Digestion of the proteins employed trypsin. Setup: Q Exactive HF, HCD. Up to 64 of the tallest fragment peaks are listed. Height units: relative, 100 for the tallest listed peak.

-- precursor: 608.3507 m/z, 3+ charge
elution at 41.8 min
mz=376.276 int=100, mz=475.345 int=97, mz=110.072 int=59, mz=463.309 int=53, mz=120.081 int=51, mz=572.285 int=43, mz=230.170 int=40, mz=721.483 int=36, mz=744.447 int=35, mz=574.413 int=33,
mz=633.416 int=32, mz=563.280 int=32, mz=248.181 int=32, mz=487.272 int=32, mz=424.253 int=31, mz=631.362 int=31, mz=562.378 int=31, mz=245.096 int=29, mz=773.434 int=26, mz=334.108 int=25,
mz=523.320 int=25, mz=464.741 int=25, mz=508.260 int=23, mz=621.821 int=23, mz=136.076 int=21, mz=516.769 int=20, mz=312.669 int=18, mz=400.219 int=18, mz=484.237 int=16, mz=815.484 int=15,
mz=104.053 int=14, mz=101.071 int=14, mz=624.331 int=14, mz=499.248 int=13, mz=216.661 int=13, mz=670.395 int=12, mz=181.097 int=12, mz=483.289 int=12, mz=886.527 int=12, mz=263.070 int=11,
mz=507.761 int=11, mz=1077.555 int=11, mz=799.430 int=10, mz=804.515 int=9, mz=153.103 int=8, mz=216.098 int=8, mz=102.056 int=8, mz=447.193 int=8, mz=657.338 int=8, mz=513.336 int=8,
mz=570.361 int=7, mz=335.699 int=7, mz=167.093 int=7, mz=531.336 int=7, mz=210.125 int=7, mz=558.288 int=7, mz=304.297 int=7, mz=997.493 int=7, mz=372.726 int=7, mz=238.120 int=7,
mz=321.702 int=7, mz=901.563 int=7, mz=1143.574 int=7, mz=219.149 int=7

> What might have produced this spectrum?
(+229.16)-TNSVIAM(+15.99)DLAVSK(+229.16) [99%]

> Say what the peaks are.
ion	m/z
y1	376.28
y2	463.31
intact tag	230.17
b5	744.45
y4	633.42
b4	631.36
y3	562.38
internal AM(+15.99)D	334.11
b6	815.48
imm(M)	104.05
b8	1077.56
internal IAM(+15.99)D	447.19